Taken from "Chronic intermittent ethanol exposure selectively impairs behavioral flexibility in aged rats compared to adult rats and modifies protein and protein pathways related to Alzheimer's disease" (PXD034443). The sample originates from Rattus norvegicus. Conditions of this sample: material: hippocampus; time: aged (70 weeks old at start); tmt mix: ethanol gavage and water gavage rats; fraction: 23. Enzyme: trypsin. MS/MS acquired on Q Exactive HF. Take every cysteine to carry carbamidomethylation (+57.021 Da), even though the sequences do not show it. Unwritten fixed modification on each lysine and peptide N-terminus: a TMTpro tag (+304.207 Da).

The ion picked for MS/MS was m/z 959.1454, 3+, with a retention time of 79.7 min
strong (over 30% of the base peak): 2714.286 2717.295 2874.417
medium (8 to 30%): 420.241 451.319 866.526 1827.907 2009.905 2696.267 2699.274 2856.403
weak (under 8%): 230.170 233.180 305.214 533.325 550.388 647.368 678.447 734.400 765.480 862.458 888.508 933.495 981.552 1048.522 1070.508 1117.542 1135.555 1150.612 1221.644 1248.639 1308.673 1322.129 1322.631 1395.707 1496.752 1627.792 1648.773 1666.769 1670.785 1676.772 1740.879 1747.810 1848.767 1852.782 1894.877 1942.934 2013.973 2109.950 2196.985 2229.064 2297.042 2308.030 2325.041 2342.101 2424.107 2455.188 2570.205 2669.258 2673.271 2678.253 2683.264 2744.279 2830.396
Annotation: nothing assigned
First choice: unidentified